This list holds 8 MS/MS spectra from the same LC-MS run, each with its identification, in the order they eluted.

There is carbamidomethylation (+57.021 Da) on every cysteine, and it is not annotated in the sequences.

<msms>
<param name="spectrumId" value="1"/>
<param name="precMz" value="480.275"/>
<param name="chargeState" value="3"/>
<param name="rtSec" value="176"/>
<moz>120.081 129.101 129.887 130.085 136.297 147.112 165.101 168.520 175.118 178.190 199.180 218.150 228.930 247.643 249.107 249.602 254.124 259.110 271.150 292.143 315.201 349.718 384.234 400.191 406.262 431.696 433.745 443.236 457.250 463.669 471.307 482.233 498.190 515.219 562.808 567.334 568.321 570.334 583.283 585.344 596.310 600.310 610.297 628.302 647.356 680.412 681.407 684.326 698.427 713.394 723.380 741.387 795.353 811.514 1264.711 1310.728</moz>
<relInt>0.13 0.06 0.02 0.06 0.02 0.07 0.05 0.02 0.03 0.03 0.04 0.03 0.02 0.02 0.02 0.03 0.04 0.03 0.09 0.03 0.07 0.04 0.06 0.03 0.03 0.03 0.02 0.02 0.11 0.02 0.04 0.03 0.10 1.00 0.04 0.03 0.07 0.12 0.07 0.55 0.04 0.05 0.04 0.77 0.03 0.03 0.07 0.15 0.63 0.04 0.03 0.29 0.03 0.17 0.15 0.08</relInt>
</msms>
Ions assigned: y_1 = 147.11 | y_2 = 218.15 | y_3 = 315.20 | y_4 = 471.31 | y_5 = 585.34 | y_6 = 698.43 | y_6(2+) = 349.72 | y_7 = 811.51 | y_7(2+) = 406.26 | b_3 = 400.19 | b_4 = 515.22 | b_5 = 628.30 | b_6 = 741.39 | b_9(2+) = 562.81 | y_1-18 = 129.10 | y_1-17 = 130.09 | y_5-17 = 568.32 | y_6-17 = 681.41 | b_4-17 = 498.19 | b_4-18(2+) = 249.11 | b_4-17(2+) = 249.60 | b_5-18 = 610.30 | b_6-18 = 723.38 | a_5 = 600.31 | a_6 = 713.39 | int. NR = 271.15 | int. INR = 384.23
Putative peptide: QRDDILINRPAK
How sure: 0.99
Elemental formula: C61H107N21O19
Monoisotopic mass: 1437.8052 Da
Backbone bonds with an ion: 9 of 11
Measured neutral mass: 1437.803 Da

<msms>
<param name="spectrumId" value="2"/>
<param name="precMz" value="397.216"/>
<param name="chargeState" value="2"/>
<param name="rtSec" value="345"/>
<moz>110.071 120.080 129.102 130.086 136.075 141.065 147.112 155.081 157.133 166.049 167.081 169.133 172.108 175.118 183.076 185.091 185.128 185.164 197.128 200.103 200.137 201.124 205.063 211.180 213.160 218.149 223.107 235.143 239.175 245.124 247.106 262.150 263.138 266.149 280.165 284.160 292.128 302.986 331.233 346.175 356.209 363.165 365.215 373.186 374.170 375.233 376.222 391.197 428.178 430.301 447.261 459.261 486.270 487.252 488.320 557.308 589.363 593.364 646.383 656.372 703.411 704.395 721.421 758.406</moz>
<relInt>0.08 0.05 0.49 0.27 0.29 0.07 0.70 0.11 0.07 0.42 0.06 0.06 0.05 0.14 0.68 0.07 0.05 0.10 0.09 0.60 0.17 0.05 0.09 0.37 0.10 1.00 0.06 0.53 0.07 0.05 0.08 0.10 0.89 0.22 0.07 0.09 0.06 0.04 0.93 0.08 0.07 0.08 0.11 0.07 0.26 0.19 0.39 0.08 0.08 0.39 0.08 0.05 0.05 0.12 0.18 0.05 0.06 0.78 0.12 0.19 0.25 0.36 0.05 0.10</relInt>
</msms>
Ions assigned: y_1 = 175.12 | y_2 = 262.15 | y_3 = 375.23 | y_4 = 488.32 | y_5 = 589.36 | y_6 = 646.38 | b_2 = 205.06 | y_2-17 = 245.12 | b_2-64 = 141.07 | precursor-64(2+) = 365.22
Putative peptide: M(ox)GTLLSR
How sure: 0.90
Elemental formula: C32H60N10O11S
Monoisotopic mass: 792.4164 Da
Backbone bonds with an ion: 6 of 6
Measured neutral mass: 792.417 Da

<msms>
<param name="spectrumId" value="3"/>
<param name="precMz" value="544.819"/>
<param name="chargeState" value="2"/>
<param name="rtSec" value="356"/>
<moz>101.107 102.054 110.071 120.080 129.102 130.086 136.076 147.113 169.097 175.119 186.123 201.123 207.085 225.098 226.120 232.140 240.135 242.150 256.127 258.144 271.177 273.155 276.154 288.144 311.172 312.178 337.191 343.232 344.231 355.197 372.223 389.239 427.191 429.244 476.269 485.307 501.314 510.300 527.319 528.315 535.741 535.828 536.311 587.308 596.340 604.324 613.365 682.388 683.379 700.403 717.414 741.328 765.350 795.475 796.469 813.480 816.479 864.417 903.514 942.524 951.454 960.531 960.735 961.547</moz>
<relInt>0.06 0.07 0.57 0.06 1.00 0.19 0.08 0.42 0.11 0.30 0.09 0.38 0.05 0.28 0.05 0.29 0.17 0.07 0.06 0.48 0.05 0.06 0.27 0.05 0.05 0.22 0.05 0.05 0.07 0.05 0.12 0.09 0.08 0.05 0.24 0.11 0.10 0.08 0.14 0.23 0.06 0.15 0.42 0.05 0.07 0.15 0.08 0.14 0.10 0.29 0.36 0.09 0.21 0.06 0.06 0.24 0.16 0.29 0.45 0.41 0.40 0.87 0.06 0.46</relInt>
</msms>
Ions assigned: y_1 = 147.11 | y_2 = 276.15 | y_3 = 389.24 | y_4 = 476.27 | y_5 = 604.32 | y_6 = 717.41 | y_7 = 816.48 | y_8 = 903.51 | y_9 = 960.53 | b_2 = 186.12 | b_3 = 273.16 | b_4 = 372.22 | b_5 = 485.31 | b_6 = 613.37 | b_7 = 700.40 | b_8 = 813.48 | b_9 = 942.52 | y_1-18 = 129.10 | y_1-17 = 130.09 | y_2-18 = 258.14 | y_5-17 = 587.31 | b_2-17 = 169.10 | b_3-17 = 256.13 | b_4-17 = 355.20 | b_6-17 = 596.34 | b_7-18 = 682.39 | b_8-18 = 795.48 | a_1 = 101.11 | a_4 = 344.23 | int. SI = 201.12 | int. LQ = 242.15 | imm. E = 102.05
Putative peptide: KGSVLQSIEK
How sure: 0.99
Elemental formula: C47H85N13O16
Monoisotopic mass: 1087.6237 Da
Backbone bonds with an ion: 9 of 9
Measured neutral mass: 1087.623 Da

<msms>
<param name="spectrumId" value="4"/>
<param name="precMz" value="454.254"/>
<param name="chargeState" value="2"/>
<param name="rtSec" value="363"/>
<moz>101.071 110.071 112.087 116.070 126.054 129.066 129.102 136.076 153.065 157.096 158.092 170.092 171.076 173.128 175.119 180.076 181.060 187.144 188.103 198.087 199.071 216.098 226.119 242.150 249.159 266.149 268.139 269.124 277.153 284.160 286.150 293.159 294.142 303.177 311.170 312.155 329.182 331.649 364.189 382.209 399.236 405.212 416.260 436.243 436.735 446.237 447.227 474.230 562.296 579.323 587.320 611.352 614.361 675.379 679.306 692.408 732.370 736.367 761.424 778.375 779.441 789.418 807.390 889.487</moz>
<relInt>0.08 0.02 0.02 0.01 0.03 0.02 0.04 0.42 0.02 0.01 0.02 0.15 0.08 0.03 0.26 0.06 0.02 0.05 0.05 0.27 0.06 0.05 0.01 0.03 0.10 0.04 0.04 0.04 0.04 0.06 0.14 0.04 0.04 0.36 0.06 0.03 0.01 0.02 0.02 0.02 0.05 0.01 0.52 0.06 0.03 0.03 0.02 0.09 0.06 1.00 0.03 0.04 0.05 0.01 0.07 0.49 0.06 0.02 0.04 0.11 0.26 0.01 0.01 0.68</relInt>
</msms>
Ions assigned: y_1 = 175.12 | y_2 = 303.18 | y_3 = 416.26 | y_4 = 579.32 | y_5 = 692.41 | y_6 = 779.44 | b_2 = 216.10 | b_3 = 329.18 | y_1-17 = 158.09 | y_2-17 = 286.15 | y_3-17 = 399.24 | y_4-17 = 562.30 | y_5-17 = 675.38 | y_6-18 = 761.42 | b_2-18 = 198.09 | b_2-17 = 199.07 | b_3-18 = 311.17 | b_3-17 = 312.16 | b_4-18 = 474.23 | b_5-18 = 587.32 | a_1 = 101.07 | a_2 = 188.10 | int. IQ = 242.15 | int. IY-28 = 249.16 | int. IY = 277.15 | int. YIQ = 405.21 | imm. R-17 = 112.09 | imm. Y = 136.08
Putative peptide: QSIYIQR
How sure: 0.99
Elemental formula: C40H66N12O12
Monoisotopic mass: 906.4923 Da
Backbone bonds with an ion: 6 of 6
Measured neutral mass: 906.493 Da

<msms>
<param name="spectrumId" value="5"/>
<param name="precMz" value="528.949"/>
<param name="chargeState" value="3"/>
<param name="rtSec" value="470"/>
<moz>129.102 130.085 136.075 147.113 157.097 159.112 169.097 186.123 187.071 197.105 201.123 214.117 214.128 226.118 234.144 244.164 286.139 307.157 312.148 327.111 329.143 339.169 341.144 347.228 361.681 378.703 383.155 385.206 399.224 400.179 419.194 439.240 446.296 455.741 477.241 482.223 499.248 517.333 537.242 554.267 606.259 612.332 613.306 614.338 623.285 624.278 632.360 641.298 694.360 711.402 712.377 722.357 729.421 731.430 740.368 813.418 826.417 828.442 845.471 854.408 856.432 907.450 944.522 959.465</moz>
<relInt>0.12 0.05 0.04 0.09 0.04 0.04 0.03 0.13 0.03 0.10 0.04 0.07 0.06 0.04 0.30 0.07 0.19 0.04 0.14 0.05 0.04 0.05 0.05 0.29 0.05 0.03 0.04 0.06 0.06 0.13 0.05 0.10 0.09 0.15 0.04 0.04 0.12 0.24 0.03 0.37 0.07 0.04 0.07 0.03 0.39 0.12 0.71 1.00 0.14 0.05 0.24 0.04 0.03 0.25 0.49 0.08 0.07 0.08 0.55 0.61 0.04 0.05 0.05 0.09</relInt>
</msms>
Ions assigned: y_1 = 147.11 | y_2 = 234.14 | y_3 = 347.23 | y_4 = 446.30 | y_5 = 517.33 | y_6 = 632.36 | y_7 = 731.43 | y_8 = 845.47 | b_2 = 214.13 | b_4 = 439.24 | b_5 = 554.27 | b_6 = 641.30 | b_7 = 740.37 | b_8 = 854.41 | b_9(2+) = 477.24 | y_1-18 = 129.10 | y_1-17 = 130.09 | y_8-17 = 828.44 | b_2-17 = 197.11 | b_5-17 = 537.24 | b_6-18 = 623.29 | b_6-17 = 624.28 | b_6-18(2+) = 312.15 | b_7-18 = 722.36 | b_7-18(2+) = 361.68 | b_8-17(2+) = 419.19 | a_6 = 613.31 | a_8 = 826.42 | int. VN-28 = 186.12 | int. DA = 187.07 | int. IS = 201.12 | int. VN = 214.12 | int. PQ = 226.12 | int. VDA = 286.14 | int. NVD = 329.14 | int. PQD = 341.14 | int. VDAV = 385.21 | int. DAVI = 399.22 | int. NVDA = 400.18
Putative peptide: GRPQDSVNVDAVISK
How sure: 0.99
Elemental formula: C66H113N21O24
Monoisotopic mass: 1583.8267 Da
Backbone bonds with an ion: 12 of 14
Measured neutral mass: 1583.825 Da

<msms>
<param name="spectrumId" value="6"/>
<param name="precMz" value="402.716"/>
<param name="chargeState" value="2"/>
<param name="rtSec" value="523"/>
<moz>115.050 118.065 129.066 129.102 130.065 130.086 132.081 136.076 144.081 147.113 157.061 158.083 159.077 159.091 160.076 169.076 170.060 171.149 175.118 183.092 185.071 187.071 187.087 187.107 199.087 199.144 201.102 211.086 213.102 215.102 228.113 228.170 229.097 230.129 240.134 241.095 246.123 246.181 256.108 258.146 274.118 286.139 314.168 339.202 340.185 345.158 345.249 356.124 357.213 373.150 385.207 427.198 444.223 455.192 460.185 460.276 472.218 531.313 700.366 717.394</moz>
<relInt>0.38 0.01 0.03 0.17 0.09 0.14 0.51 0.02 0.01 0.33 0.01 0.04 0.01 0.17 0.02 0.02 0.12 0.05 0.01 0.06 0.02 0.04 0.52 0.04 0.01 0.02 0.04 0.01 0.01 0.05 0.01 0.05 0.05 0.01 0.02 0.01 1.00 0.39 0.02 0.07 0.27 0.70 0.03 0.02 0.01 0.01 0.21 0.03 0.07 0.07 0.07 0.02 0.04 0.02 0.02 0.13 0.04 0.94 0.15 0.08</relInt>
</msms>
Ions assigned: y_1 = 147.11 | y_2 = 246.18 | y_3 = 345.25 | y_4 = 460.28 | y_5 = 531.31 | y_6 = 717.39 | b_2 = 274.12 | b_3 = 345.16 | b_4 = 460.19 | y_1-18 = 129.10 | y_1-17 = 130.09 | y_2-18 = 228.17 | y_6-17 = 700.37 | b_2-18 = 256.11 | a_2 = 246.12 | int. AD-28 = 159.08 | int. VV-28 = 171.15 | int. AD = 187.07 | int. DV-28 = 187.11 | int. VV = 199.14 | int. DV = 215.10 | int. ADV = 286.14 | int. DVV = 314.17 | int. WAD = 373.15 | int. ADVV = 385.21 | int. WADV = 472.22 | imm. W = 159.09
Putative peptide: SWADVVK
How sure: 0.99
Elemental formula: C37H57N9O11
Monoisotopic mass: 803.4178 Da
Backbone bonds with an ion: 6 of 6
Measured neutral mass: 803.417 Da

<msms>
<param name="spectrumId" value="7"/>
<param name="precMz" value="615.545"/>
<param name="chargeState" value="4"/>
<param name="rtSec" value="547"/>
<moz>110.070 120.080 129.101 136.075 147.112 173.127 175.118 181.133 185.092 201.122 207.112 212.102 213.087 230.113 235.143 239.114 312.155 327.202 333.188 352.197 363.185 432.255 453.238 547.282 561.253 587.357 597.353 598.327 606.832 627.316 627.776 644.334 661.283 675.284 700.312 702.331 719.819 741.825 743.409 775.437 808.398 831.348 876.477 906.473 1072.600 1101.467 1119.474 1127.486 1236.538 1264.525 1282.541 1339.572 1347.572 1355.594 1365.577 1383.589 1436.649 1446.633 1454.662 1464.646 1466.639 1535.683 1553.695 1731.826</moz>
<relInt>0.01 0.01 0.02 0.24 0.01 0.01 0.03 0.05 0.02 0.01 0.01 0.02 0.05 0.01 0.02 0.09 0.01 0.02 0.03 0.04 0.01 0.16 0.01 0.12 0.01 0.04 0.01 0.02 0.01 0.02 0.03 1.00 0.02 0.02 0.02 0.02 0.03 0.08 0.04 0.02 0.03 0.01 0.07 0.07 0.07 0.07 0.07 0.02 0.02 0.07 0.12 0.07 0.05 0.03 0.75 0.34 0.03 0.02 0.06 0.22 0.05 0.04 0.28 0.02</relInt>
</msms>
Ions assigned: y_1 = 175.12 | y_3 = 333.19 | y_4 = 432.26 | y_5 = 547.28 | y_6 = 644.33 | y_7 = 743.41 | y_8 = 906.47 | b_2 = 239.11 | b_3 = 352.20 | b_10 = 1119.47 | b_11 = 1282.54 | b_12 = 1383.59 | b_13(2+) = 741.83 | b_14 = 1553.70 | b_10-18 = 1101.47 | b_11-18 = 1264.53 | b_12-18 = 1365.58 | b_13-18 = 1464.65 | b_14-18 = 1535.68 | a_12 = 1355.59 | int. TV-28 = 173.13 | int. PD-28 = 185.09 | int. TV = 201.12 | int. PD = 213.09 | int. VPD = 312.16 | imm. H = 110.07 | imm. Y = 136.08
Putative peptide: THIQDNHDGTYTVAYVPDVTGR
How sure: 0.99
Elemental formula: C106H159N31O37
Monoisotopic mass: 2458.1513 Da
Backbone bonds with an ion: 13 of 21
Measured neutral mass: 2458.151 Da

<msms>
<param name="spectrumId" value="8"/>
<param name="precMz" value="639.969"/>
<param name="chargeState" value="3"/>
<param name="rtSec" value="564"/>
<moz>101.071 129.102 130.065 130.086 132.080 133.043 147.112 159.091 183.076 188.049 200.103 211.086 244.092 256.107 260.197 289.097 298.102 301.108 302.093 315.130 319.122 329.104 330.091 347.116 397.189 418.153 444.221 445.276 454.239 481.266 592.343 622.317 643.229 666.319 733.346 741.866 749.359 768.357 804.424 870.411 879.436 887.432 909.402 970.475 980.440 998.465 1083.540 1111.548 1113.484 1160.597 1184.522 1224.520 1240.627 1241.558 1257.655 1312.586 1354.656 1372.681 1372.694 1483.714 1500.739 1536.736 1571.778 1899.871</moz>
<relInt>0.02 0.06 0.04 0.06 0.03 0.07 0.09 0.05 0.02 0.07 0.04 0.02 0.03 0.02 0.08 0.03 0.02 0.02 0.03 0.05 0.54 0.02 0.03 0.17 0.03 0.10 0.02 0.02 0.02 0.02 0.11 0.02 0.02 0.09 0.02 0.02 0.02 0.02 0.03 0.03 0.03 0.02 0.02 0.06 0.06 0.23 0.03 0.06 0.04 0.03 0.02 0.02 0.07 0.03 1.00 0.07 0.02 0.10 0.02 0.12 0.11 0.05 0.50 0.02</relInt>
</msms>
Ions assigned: y_1 = 147.11 | y_2 = 260.20 | y_4 = 445.28 | y_5 = 592.34 | y_7 = 804.42 | y_10 = 1160.60 | y_11 = 1257.66 | y_12 = 1372.68 | y_13 = 1500.74 | y_14 = 1571.78 | y_15(2+) = 879.44 | b_2 = 347.12 | b_3 = 418.15 | y_1-18 = 129.10 | y_1-17 = 130.09 | y_11-17 = 1240.63 | y_13-17 = 1483.71 | y_13-18(2+) = 741.87 | b_2-18 = 329.10 | b_5-18 = 643.23 | a_1 = 133.04 | a_2 = 319.12 | int. AQ = 200.10 | int. QD = 244.09 | int. AQD = 315.13 | int. PAER = 454.24 | int. PAERPD = 666.32 | imm. Q = 101.07 | imm. W = 159.09
Putative peptide: CWAQDPAERPDFGQIK
How sure: 0.99
Elemental formula: C84H124N24O26S
Monoisotopic mass: 1916.8839 Da
Backbone bonds with an ion: 11 of 15
Measured neutral mass: 1916.885 Da

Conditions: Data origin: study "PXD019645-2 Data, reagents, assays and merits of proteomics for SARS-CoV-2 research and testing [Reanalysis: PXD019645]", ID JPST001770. Protease for the digest: trypsin. Spectra from Orbitrap Fusion Lumos.